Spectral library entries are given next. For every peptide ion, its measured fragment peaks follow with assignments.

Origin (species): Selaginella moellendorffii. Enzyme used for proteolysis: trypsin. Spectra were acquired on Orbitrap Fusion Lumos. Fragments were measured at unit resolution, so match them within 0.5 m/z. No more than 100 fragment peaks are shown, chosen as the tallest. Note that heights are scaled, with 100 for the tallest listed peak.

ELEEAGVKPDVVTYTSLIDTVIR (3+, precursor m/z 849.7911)
716.62: 100 [y6]
838.39: 76
917.75: 66
916.81: 64 [y8 or b17^2+]
907.92: 63
829.74: 53 [y7]
675.54: 50 [b13-H2O^2+]
1030.94: 50 [b19^2+]
603.50: 48 [y5]
973.49: 46 [b18^2+]
728.25: 43
717.60: 43 [y6 isotope]
1088.99: 37 [y20^2+]
908.79: 35
898.80: 31
1026.86: 28
1187.60: 24
631.23: 23
1121.99: 23
1017.80: 22 [y9]
833.20: 22
817.21: 22
1131.04: 22 [b21^2+]
759.37: 21
964.83: 21
830.74: 21 [y7 isotope]
604.48: 20 [y5 isotope]
1081.43: 20 [b20^2+]
807.77: 19
1188.58: 19
816.38: 19
766.61: 18
775.10: 18
1018.73: 16 [y9 isotope]
788.72: 15
760.39: 15
1137.86: 15
1031.89: 15
757.17: 15
974.33: 15
913.67: 15
1123.80: 14
713.76: 14
488.51: 14 [y4]
808.67: 13
832.46: 13
1178.40: 13
893.73: 13
671.65: 13
1082.31: 13
698.68: 13
1122.73: 12
812.68: 12 [y7-NH3]
899.77: 12
966.98: 12
828.59: 12
784.57: 12
1090.03: 12
910.87: 11 [y16^2+]
975.88: 11
1008.46: 11
1097.93: 11
684.61: 11 [b13^2+]
1143.76: 11
818.21: 11
1088.01: 11
1180.94: 11 [y10]
980.82: 10
1161.96: 10
1162.95: 10
640.24: 9
841.05: 9
963.87: 9
763.67: 9
1131.77: 9
911.75: 9
824.26: 9
1266.95: 9
967.90: 9
653.48: 9
758.15: 8
820.40: 8
778.66: 8
839.35: 8
776.10: 8
714.53: 8
729.45: 8
1138.69: 8
959.99: 8
906.83: 8
813.61: 8 [y7-NH3 isotope]
835.19: 8
826.82: 8
662.22: 7
699.85: 7
895.62: 7
802.78: 7
819.16: 7
676.73: 7
1267.96: 7
Confidence: very high

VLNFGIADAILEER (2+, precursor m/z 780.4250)
916.70: 100 [y8]
1086.80: 54 [y10]
845.67: 36 [y7]
546.46: 25 [y4]
674.64: 25 [y12^2+]
917.64: 24 [y8 isotope]
627.52: 22 [b6-NH3]
771.42: 22
1233.92: 21 [y11]
689.88: 18
1029.82: 18 [y9]
1087.84: 17 [y10 isotope]
644.65: 17 [b6]
846.68: 16 [y7 isotope]
1014.81: 16 [b10]
1127.88: 16 [b11]
730.70: 16 [y6]
762.80: 13
997.78: 13 [b10-NH3]
433.36: 13 [y3]
659.53: 12 [y5]
698.61: 12 [b7-NH3]
768.35: 11
1347.99: 10 [y12]
901.73: 10 [b9]
715.63: 10 [b7]
772.16: 10
731.67: 9 [y6 isotope]
1030.71: 9 [y9 isotope]
692.68: 9
1234.89: 8 [y11 isotope]
767.13: 8
884.76: 8 [b9-NH3]
899.84: 7
765.89: 7
514.43: 7 [b5-NH3]
757.81: 6
1256.94: 6 [b12]
628.56: 6 [b6-NH3 isotope]
764.96: 6
1015.80: 6 [b10 isotope]
531.43: 6 [b5]
830.68: 6 [b8]
987.79: 6
547.43: 6 [y4 isotope]
616.58: 6 [a6]
599.57: 6
680.12: 6
697.90: 5
759.87: 5
528.52: 5 [y4-H2O]
1128.78: 5 [b11 isotope]
714.49: 5
699.58: 5 [b7-NH3 isotope]
1110.89: 5 [b11-NH3]
940.39: 5
704.74: 5
446.46: 5 [a4]
898.69: 5 [y8-H2O]
673.26: 5
327.29: 5
761.79: 5
1349.02: 5 [y12 isotope]
1386.02: 5 [b13]
705.64: 4
998.80: 4 [b10-NH3 isotope]
660.50: 4 [y5 isotope]
915.72: 4
769.08: 4
887.55: 4
758.83: 4
928.66: 4
1042.13: 4
755.15: 4
925.86: 4
745.54: 4
770.39: 4
743.90: 4
1033.59: 4
691.29: 4
1018.94: 4
905.68: 4
945.74: 4
1058.87: 4
713.35: 4
617.71: 4
720.65: 4
665.76: 4
1017.03: 4
753.35: 4
687.71: 4
883.69: 3 [b9-H2O]
953.82: 3
763.61: 3
304.39: 3 [y2]
725.81: 3
931.97: 3
1034.63: 3
740.28: 3
944.76: 3
Confidence: very high